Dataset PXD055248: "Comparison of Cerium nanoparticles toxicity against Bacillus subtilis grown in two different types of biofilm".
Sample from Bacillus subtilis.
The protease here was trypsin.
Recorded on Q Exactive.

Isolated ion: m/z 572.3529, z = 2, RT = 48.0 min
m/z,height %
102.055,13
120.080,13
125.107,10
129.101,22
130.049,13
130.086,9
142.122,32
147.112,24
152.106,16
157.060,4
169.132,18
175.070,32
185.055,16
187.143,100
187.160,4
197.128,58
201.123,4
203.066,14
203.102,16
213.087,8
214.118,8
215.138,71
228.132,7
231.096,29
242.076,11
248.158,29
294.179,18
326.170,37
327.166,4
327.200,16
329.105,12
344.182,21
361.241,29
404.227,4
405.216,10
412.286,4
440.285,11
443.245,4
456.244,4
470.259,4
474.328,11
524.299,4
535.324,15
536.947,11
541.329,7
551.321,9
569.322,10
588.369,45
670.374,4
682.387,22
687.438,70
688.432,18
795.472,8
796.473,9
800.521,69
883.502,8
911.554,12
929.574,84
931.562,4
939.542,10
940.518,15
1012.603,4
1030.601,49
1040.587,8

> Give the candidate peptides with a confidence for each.
LTELVNILTK
Est. probability: 0.99

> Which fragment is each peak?
102.055 immonium E | 129.101 y(1)-H2O | 130.086 y(1)-NH3 | 147.112 y(1) | 187.143 a(2) | 197.128 b(2)-H2O | 203.102 internal TE-CO | 213.087 internal TE-H2O | 214.118 internal VN | 215.138 b(2) | 228.132 internal NI | 231.096 internal TE | 248.158 y(2) | 326.170 b(3)-H2O | 327.200 internal LVN | 344.182 b(3) | 361.241 y(3) | 440.285 internal LVNI | 443.245 internal TELV | 456.244 internal ELVN | 474.328 y(4) | 588.369 y(5) | 670.374 b(6) | 687.438 y(6) | 800.521 y(7) | 911.554 y(8)-H2O | 929.574 y(8) | 1012.603 y(9)-H2O | 1030.601 y(9)